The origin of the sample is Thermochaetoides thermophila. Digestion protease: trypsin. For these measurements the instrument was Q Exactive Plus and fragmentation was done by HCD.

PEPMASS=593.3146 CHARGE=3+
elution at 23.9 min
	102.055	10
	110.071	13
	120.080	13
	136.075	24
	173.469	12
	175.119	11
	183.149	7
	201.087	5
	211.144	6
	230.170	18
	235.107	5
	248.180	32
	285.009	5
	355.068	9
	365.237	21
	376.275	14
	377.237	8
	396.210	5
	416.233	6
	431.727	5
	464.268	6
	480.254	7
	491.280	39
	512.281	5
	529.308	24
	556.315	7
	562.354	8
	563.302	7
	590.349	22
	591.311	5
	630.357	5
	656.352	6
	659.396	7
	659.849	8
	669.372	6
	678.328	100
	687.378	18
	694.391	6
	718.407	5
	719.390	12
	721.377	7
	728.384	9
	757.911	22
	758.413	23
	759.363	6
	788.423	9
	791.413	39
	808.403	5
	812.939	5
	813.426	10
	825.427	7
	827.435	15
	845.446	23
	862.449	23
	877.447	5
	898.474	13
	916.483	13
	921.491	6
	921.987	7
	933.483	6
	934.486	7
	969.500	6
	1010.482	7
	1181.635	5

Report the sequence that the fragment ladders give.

Neutral precursor mass: 1776.922 Da, from m/z 593.3146 at charge 3+.

y ions, from the C-terminus, starting at water plus a proton (19.018):
y1 175.119: +156.101 = R
y(n) 529.308: +354.189 = a gap of unknown composition
y(n) 630.357: +101.049 = T
y(n) 687.378: +57.021 = G
y(n) 788.423: +101.045 = T
y(n) 845.446: +57.023 = G
y(n) 916.483: +71.037 = A
Subtract the last y ion from the whole peptide (MH+): 861.45 = a gap of unknown composition

b series, N-terminal end first, starting from the mass of a proton (1.007):
b(n) 416.233: +415.226 = a gap that may be W, or A + D, or E + G, after taking off the terminal +229.16 (this step gives no order)
b(n) 563.302: +147.069 = F
b(n) 678.328: +115.026 = D
b(n) 791.413: +113.085 = L/I
b(n) 862.449: +71.036 = A
b(n) 933.483: +71.034 = A

Together the steps give (415.226 Da)FDLAAGTGT(354.189 Da)R, with each open stretch written as its mass. Mass does not tell L from I, so L stands for either.

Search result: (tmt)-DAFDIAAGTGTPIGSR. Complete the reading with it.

415.226: (tmt)-DA, 415.227 by calculation
354.189: PIGS, 354.190 by calculation
Calculated mass 1776.921 Da; observed 1776.922 Da.

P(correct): 0.99
Fragment assignments:
- Imm-F, 120.080
- y1, 175.119
- internal-PI-CO, 183.149
- internal-PI, 211.144
- whole tag, 230.170
- b2, 416.233
- y5-NH3, 512.281
- y5, 529.308
- b3, 563.302
- y6, 630.357
- y7-H2O, 669.372
- b4, 678.328
- y7, 687.378
- y8, 788.423
- b5, 791.413
- y9-H2O, 827.435
- y9, 845.446
- b6, 862.449
- y10-H2O, 898.474
- y10, 916.483
- b7, 933.483